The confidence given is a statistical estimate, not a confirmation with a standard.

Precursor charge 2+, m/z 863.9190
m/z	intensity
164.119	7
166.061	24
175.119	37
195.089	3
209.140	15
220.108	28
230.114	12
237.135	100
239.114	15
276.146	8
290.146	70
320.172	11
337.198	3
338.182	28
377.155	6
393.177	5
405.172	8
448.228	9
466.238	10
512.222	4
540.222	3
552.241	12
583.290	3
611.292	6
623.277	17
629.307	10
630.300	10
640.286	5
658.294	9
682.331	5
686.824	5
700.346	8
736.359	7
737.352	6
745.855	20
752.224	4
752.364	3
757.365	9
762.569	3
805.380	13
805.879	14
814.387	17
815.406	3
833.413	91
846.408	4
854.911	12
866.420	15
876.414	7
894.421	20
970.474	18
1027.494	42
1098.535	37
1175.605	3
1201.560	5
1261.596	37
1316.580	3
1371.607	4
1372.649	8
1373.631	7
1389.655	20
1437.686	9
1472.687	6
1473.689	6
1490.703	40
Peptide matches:
#1 VHTQYAGHPIAFDDR 99%
Modifications: none
Precursor error: +0.7 ppm
Measured neutral mass: 1725.823 Da
Order not fixed by the main ion series: none
Assigned peaks:
mz,ion
237.135,b(2)
833.413,y(7)
290.146,y(2)
1027.494,y(9)
1490.703,y(13)
175.119,y(1)
1261.596,y(11)
1098.535,y(10)
338.182,b(3)
894.421,b(8)
1389.655,y(12)
745.855,y(13) 2+
970.474,y(8)
623.277,y(5)
814.387,y(14) 2+
239.114,int(HT)
209.140,a(2)
805.879,y(14)-H2O 2+ 13C
805.380,y(14)-H2O 2+
230.114,int(TQ)
552.241,y(4)
854.911,p-H2O 2+
320.172,b(3)-H2O
466.238,b(4)
629.307,b(5)
1437.686,b(13)
448.228,b(4)-H2O
757.365,b(7)
700.346,b(6)
405.172,y(3)
876.414,b(8)-H2O
736.359,y(6)
611.292,b(5)-H2O
1473.689,y(13)-H2O 13C
1472.687,y(13)-H2O
682.331,b(6)-H2O
393.177,int(TQY)
686.824,y(12)-NH3 2+
1175.605,b(11)
195.089,int(GH)
815.406,y(7)-H2O

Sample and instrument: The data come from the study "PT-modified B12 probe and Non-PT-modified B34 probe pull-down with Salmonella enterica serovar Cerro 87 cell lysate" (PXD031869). The sample originates from Salmonella enterica subsp. enterica serovar Cerro. The sample: strain: Cerro 87; material: cell lysate pull-down; medium: LB; treatment: PT-modified DNA probe B12 pull-down. Enzyme used for proteolysis: trypsin. MS instrument: Q Exactive.